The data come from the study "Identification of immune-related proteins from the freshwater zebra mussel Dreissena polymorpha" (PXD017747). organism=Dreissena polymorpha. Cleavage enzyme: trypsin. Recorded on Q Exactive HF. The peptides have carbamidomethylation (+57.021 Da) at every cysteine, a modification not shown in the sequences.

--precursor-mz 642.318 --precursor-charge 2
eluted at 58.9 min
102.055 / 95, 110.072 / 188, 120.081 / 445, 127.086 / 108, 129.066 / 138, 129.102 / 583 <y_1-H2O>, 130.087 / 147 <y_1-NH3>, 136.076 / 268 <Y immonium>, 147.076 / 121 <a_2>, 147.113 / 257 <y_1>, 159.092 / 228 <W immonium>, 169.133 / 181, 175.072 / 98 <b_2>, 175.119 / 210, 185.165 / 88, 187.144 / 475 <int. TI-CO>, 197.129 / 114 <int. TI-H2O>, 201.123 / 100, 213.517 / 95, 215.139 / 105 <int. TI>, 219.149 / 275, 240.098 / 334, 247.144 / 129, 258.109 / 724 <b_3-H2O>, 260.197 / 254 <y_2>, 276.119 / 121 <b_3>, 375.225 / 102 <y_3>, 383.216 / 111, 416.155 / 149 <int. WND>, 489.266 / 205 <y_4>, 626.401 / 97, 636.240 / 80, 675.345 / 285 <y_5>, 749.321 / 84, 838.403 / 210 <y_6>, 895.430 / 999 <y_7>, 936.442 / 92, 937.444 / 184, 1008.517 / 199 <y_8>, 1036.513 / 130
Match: SSTIGYWNDLK
Match confidence: 0.99
Also possible: nothing close
Mods: none; Formula: C58H86N14O19; Share of listed intensity explained: 64%; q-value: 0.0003; Protein: lysozyme (DPMN_110261, A0A9D4KBR2); Stretches of unproven order: none